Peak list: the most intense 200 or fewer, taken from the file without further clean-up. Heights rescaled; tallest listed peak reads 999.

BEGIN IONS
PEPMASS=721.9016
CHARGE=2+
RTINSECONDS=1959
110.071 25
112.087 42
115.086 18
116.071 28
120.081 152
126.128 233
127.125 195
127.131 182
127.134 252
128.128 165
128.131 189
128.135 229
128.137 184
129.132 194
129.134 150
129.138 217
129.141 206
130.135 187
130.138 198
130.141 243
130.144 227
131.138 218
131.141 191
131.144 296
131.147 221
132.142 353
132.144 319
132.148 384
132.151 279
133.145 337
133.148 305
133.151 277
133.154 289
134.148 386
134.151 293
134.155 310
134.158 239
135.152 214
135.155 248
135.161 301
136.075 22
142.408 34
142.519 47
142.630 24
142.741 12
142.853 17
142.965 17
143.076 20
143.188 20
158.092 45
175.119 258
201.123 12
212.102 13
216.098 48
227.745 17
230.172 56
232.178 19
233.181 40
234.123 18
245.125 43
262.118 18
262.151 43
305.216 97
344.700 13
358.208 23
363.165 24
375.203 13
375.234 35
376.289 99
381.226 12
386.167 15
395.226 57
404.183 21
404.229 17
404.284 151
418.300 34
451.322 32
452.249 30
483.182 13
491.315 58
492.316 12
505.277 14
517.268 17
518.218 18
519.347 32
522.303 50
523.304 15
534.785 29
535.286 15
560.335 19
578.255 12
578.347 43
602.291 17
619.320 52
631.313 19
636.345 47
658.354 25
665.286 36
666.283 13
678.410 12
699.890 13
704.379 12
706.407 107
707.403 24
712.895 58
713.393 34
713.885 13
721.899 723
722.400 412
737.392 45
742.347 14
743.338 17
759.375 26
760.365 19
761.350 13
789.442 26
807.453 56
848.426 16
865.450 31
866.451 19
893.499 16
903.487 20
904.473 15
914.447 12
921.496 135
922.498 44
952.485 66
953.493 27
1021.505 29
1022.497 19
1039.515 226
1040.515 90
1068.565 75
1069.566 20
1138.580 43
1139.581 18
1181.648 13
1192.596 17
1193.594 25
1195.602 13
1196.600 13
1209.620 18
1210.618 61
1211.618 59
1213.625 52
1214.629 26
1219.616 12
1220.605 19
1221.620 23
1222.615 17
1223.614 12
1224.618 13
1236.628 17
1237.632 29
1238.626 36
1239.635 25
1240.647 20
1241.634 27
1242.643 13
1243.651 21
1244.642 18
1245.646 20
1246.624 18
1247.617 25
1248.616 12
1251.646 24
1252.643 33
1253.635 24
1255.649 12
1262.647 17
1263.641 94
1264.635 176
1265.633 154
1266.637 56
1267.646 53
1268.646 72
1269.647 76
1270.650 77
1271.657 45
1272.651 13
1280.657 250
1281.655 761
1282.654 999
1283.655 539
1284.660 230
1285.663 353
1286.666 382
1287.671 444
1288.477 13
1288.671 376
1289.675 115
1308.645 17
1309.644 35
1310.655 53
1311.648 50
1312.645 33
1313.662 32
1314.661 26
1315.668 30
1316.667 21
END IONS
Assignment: [+304.2071]-VSSQTNFLSR
ID confidence: confident, 99%
Modified residues: a TMTpro tag on the N-terminus; Chemical formula: C56[13C]7H104N16[15N]2O20; Share of listed intensity explained: 62%; Cleavages seen: 9 of 9; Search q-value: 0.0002; Protein: Phosphatidylcholine:ceramide cholinephosphotransferase 2 (SGMS2, Q8NHU3); Residues: 302-311; Protein's organism: Homo sapiens; Neutral mass: 1441.789 Da
Identified fragments:
- prec(2+), 721.899
- prec(2+) iso1, 722.400
- reporter, 134.148
- reporter, 132.148
- reporter, 132.142
- reporter, 133.145
- reporter, 132.144
- reporter, 134.155
- reporter, 133.148
- reporter, 135.161
- reporter, 131.144
- reporter, 134.151
- reporter, 133.154
- reporter, 132.151
- reporter, 133.151
- y1, 175.119
- reporter, 127.134
- reporter, 135.155
- reporter, 130.141
- reporter, 134.158
- reporter, 126.128
- reporter, 128.135
- reporter, 130.144
- y9, 1039.515
- reporter, 131.147
- reporter, 131.138
- reporter, 129.138
- reporter, 135.152
- reporter, 129.141
- reporter, 130.138
- reporter, 127.125
- reporter, 129.132
- reporter, 131.141
- reporter, 128.131
- reporter, 130.135
- reporter, 128.137
- reporter, 127.131
- reporter, 128.128
- imm F, 120.081
- b1, 404.284
- reporter, 129.134
- b6, 921.496
- b4, 706.407
- a1, 376.289
- whole tag, 305.216
- y9 iso1, 1040.515
- b7, 1068.565
- y8, 952.485
- b2, 491.315
- prec-18(2+), 712.895
- b5, 807.453
- y5-17, 619.320
- y4, 522.303
- y5, 636.345
- y6, 737.392
- y1-17, 158.092
- b6 iso1, 922.498
- y2-17, 245.125
- y2, 262.151
- b3, 578.347
- imm R-17, 112.087
- y3, 375.234
- prec-18(2+) iso1, 713.393
- b9-17 iso1, 1252.643
- y7, 865.450
- y9-18, 1021.505
- y8 iso1, 953.493
- b5-18, 789.442
- internal TNF, 363.165
- b9-17, 1251.646
- y3-17, 358.208
- b7 iso1, 1069.566
- b6-18, 903.487
- b3-18, 560.335
- y7 iso1, 866.451
- y7-17, 848.426
- a6, 893.499
- b6-17, 904.473
- y4 iso1, 523.304
- y4-17, 505.277
- b8, 1181.648
- internal NFL, 375.203
- b2 iso1, 492.316
- a4, 678.410

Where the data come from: Source organism: Homo sapiens. Sample conditions: material: cells. The peptides come from proteins digested with trypsin. For these spectra the fragmentation method was HCD.